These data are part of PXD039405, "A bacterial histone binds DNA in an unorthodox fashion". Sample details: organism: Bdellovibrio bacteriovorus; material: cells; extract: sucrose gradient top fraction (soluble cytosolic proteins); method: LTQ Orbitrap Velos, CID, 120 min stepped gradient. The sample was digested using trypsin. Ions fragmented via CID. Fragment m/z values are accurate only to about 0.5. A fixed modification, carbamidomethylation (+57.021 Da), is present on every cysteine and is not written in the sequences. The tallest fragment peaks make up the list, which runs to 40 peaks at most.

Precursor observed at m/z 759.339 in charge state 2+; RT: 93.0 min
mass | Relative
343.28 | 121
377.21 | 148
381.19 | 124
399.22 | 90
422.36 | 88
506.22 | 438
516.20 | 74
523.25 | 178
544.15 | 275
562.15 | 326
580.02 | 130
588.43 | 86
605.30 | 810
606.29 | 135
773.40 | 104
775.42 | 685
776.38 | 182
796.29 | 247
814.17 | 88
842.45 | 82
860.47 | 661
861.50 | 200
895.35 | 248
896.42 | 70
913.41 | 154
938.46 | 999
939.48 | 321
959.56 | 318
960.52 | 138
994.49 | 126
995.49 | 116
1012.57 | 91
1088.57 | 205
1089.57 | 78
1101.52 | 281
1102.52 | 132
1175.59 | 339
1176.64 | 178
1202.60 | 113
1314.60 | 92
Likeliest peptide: EDATYYAVVESDR
Confidence in the match: 0.99
Modified residues: none
Calculated mass: 1516.6682 Da
Explained intensity: 60%
Bond coverage: 7 of 12
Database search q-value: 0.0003
From protein: Swiss Army Knife 2H phosphoesterase domain-containing protein (B9G79_08870, A0A1Z3N891)
Position in protein: 133-145
Protein's organism: Bdellovibrio bacteriovorus
Observed mass: 1516.663 Da
Peak labels: y3 = 377.21, b4-H2O = 399.22, y4 = 506.22, b5-H2O = 562.15, y5 = 605.30, y5 13C = 606.29, y7 = 775.42, y7 13C = 776.38, b7-H2O = 796.29, b8-H2O = 895.35, b8 = 913.41, y8 = 938.46, y8 13C = 939.48, b9-H2O = 994.49, b9 = 1012.57, y9 = 1101.52, y9 13C = 1102.52, y10 = 1202.60